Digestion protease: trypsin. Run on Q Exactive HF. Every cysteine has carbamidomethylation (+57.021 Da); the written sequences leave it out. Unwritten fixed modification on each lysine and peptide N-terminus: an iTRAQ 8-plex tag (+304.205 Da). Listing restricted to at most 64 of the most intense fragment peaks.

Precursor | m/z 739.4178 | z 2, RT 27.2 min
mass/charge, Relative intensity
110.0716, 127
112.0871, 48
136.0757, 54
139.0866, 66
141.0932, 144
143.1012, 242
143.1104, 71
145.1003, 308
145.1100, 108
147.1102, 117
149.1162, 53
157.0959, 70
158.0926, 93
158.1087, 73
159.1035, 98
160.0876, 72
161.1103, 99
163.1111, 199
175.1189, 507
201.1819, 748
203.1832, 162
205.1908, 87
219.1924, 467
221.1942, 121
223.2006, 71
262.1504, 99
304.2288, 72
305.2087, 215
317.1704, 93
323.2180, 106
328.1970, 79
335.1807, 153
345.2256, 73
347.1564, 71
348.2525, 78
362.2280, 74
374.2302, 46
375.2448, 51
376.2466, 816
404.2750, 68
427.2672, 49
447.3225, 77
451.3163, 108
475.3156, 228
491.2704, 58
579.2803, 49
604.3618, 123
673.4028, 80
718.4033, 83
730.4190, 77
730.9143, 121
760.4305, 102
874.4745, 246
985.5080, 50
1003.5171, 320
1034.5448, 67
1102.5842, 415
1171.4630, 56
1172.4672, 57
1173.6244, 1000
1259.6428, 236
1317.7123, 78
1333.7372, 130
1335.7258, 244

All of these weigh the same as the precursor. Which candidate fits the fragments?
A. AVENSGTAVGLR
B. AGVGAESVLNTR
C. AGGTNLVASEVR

A; AVENSGTAVGLR.

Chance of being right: 99%
Peak annotations: {"112.0871": "imm R-NH3", "157.0959": "internal VG", "158.0926": "y1-NH3", "175.1189": "y1", "328.1970": "y3-NH3", "345.2256": "y3", "348.2525": "a1", "376.2466": "b1", "427.2672": "y4-NH3", "447.3225": "a2", "475.3156": "b2", "604.3618": "b3", "673.4028": "y7", "718.4033": "b4", "730.4190": "prec-H2O²⁺", "730.9143": "prec-H2O²⁺ 13C", "760.4305": "y8", "874.4745": "y9", "985.5080": "y10-H2O", "1003.5171": "y10", "1034.5448": "b8", "1102.5842": "y11"}